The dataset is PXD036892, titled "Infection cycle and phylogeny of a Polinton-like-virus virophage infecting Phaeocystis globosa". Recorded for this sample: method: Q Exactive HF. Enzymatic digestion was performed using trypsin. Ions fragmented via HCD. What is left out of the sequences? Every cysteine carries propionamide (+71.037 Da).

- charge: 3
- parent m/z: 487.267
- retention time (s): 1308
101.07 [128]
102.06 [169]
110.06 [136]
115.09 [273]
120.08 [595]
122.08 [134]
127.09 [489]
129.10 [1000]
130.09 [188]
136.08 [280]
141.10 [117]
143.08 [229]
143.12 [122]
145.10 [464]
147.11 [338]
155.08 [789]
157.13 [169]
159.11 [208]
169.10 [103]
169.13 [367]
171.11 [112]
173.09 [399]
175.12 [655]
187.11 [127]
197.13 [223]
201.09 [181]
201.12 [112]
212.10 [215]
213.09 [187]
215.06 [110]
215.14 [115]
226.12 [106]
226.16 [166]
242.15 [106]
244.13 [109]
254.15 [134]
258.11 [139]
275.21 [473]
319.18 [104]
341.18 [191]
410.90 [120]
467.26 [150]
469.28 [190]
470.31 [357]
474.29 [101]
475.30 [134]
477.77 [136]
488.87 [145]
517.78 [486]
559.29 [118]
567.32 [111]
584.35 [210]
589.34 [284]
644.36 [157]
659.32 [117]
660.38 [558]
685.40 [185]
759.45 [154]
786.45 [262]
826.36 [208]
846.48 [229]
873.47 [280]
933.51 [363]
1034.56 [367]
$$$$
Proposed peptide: ATGPVTSSVANTAKR (almost certain)
Share of listed intensity explained: 37%
Cleavages seen: 11 of 14
Source protein: Sugar phosphate transporter domain-containing protein (PANT1444_LOCUS5391, A0A7S0HHM2)
Position in protein: 290-304
Measured neutral mass: 1458.779 Da
Residues whose order the peaks leave open: A1-T2, T12-K14
Marked peaks:
* 145.10 = a2
* 155.08 = b2-H2O
* 173.09 = b2
* 175.12 = y1
* 212.10 = b3-H2O
* 254.15 = int(GPV)
* 410.90 = y12^3+
* 467.26 = y9^2+
* 475.30 = y4
* 517.78 = y10^2+
* 567.32 = y11^2+
* 589.34 = y5
* 644.36 = y13^2+
* 660.38 = y6
* 759.45 = y7
* 846.48 = y8
* 933.51 = y9
* 1034.56 = y10